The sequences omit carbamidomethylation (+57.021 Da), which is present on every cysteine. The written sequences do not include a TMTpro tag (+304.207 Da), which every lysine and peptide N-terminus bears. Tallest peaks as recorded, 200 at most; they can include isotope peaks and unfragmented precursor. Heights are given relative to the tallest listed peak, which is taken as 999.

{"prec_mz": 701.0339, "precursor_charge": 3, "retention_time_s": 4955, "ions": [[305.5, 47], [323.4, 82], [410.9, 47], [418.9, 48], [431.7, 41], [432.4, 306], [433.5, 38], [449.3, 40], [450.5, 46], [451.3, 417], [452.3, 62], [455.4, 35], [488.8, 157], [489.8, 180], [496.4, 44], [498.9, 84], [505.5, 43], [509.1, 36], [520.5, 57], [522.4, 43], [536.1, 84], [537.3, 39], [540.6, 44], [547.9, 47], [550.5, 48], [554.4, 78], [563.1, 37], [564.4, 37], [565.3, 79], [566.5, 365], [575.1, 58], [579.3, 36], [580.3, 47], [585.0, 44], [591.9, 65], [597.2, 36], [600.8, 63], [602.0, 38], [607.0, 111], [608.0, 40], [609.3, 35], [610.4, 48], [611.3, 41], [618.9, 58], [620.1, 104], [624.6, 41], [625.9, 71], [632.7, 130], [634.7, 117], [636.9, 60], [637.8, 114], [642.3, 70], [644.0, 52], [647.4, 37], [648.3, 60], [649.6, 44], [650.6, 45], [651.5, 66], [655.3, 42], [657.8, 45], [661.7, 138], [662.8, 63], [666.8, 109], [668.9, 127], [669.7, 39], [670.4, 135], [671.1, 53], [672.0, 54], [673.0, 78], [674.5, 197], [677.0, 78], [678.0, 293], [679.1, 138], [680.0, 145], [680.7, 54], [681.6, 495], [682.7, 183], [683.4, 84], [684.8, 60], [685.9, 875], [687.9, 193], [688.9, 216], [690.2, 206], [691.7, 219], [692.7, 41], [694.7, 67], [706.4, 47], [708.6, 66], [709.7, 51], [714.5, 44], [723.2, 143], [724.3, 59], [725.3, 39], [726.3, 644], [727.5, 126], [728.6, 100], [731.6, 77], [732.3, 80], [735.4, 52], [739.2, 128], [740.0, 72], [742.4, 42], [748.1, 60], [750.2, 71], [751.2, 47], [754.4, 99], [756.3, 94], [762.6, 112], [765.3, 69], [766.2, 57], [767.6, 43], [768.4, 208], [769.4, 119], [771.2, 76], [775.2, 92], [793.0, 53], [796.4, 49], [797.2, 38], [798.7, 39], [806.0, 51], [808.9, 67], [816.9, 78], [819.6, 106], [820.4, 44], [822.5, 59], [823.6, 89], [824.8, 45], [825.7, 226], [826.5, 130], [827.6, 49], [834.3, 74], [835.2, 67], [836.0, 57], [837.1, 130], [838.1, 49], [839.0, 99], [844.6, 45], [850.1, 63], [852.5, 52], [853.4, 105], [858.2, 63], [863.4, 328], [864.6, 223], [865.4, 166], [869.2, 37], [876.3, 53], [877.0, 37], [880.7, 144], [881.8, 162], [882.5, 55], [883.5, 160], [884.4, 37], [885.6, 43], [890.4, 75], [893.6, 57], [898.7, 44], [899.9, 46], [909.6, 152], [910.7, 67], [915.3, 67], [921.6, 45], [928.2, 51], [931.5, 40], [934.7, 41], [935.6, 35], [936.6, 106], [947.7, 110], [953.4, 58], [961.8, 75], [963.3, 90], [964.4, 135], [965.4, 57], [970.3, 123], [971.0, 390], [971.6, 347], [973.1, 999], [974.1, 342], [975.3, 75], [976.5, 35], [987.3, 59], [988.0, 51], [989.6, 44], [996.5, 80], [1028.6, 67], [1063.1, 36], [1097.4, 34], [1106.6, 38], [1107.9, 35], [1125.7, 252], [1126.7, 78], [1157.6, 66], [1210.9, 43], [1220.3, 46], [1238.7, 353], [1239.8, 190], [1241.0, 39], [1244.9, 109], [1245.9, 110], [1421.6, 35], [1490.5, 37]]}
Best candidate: GTFASLS(fo)ELHCDK
Match confidence: leaning, 65%
Other candidates: GTFAS(fo)LSELHCDK [doubtful, 20%]
Neutral mass: 2100.080 Da
Annotated peaks for the first candidate: 432.4 (b6-18(2+) or y4(2+)), 451.3 (y1), 452.3 (y1 iso1), 488.8 (y5(2+)), 489.8 (b7-18(2+)), 498.9 (b7(2+)), 566.5 (y2), 610.4 (b3), 620.1 (b9(2+)), 726.3 (y3), 768.4 (b5 or b11(2+)), 863.4 (y4), 864.6 (y4 iso1), 996.5 (b7), 1125.7 (b8), 1126.7 (b8 iso1), 1238.7 (b9), 1239.8 (b9 iso1)

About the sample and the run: Sample species: Mus musculus. Sample conditions: material: liver; mixed channels: liver from 8 mouse strains (129S1/SvImJ, A/J, C57BL/6J, CAST/EiJ, NOD/ShiLtJ, NZO/HlLtJ, PWK/PhJ, WSB/EiJ). The digestion used trypsin. The peptide ions were fragmented by CID; the mass spectrometer was Orbitrap Eclipse. Low-resolution MS/MS; allow 0.5 m/z on fragment masses.